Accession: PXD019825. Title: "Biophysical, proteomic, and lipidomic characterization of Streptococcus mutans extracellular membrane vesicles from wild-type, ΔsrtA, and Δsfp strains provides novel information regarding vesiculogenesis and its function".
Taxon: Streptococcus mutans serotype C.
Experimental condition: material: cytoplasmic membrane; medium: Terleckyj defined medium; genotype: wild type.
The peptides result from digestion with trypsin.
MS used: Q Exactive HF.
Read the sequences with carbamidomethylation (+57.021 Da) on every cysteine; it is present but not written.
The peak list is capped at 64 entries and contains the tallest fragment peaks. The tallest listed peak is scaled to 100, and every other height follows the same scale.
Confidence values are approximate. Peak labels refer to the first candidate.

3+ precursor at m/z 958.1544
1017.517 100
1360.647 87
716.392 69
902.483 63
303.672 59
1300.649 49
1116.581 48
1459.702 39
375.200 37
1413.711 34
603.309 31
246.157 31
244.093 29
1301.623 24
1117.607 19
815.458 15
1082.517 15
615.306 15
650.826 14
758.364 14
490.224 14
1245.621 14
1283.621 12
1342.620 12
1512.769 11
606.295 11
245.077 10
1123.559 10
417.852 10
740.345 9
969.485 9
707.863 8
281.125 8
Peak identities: 246.157 is y_2, 375.200 is y_3, 490.224 is y_4, 603.309 is y_5, 716.392 is y_6, 815.458 is y_7, 902.483 is y_8, 1017.517 is y_9, 1116.581 is y_10, 1245.621 is y_11, 1360.647 is y_12, 1459.702 is y_13, 244.093 is b_2, 758.364 is b_6, 615.306 is b_10 2+, 1300.649 is b_11, 650.826 is b_11 2+, 1413.711 is b_12, 1512.769 is b_13, 740.345 is b_6-H2O, 606.295 is b_10-H2O 2+, 1283.621 is b_11-NH3, 245.077 is internal DE
Top candidate: ENMVQRPLNFALVDEVDSVLIDEAR
Reliability: 0.99
Modifications: none
Formula: C124H202N34O42S
Theoretical neutral mass: 2871.4437 Da
Mass error: -0.8 ppm